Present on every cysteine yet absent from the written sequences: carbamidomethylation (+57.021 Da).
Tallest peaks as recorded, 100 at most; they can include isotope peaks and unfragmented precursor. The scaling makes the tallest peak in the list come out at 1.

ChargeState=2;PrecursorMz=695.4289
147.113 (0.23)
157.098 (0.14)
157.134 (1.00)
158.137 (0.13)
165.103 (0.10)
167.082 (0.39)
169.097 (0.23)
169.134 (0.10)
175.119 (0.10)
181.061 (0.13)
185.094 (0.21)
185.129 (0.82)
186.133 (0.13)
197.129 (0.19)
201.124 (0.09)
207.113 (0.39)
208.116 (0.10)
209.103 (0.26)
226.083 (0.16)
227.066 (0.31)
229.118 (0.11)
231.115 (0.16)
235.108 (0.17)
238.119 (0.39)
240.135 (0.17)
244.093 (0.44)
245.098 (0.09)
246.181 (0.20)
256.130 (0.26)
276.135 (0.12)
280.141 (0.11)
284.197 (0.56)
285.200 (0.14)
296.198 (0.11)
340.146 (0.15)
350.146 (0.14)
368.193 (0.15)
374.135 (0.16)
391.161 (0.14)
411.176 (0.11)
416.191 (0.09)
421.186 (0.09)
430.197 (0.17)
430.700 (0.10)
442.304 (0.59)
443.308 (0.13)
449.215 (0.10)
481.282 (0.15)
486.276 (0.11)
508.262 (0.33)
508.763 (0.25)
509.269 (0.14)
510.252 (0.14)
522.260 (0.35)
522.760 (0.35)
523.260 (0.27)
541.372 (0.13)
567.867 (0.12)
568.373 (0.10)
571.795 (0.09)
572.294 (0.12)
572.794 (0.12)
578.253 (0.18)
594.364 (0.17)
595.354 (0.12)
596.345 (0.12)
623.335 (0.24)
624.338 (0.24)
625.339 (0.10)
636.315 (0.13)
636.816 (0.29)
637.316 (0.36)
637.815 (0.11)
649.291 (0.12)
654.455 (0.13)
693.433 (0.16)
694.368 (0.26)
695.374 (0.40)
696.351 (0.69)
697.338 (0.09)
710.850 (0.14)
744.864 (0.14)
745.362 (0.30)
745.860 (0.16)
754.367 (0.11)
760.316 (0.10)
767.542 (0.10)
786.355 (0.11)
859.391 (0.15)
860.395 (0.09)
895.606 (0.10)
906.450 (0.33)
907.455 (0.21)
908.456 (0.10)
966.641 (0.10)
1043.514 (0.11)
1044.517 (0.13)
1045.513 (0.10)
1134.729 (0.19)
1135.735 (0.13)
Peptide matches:
1. PSAPAAQLIVPVVK: high, 99%
PTMs: none
Formula: C65H112N16O17
Precursor mass error: +3.0 ppm
Matched intensity: 18%
Cleavages seen: 10 of 13
Source protein: Double-strand break repair protein (MRE11, Q9GZJ8)
Protein positions: 521-534
Organism: Bombyx mori
Precursor neutral mass: 1388.843 Da
Residues whose order the peaks leave open: P1-S2, P4-A5, P11-V12
Assigned peaks: y4 442.30, b2-H2O 167.08, b3-H2O 238.12, b3 256.13, y1 147.11, b2 185.09, y2 246.18, y11 1134.73, a2 157.10, y4 isotope 443.31, y6 654.46, y5 541.37, y11 isotope 1135.74, y11++ 567.87, y7 767.54, y11++ isotope 568.37, y9 966.64, y8 895.61

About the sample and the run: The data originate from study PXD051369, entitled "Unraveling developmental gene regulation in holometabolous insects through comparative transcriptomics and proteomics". Sampled organism(s): Bombyx mori. Conditions of this sample: material: whole animal; time: egg, freshly laid (white); stage: egg. Digestion of the proteins employed trypsin. Fragment spectra were generated by HCD and measured on Orbitrap Exploris 480.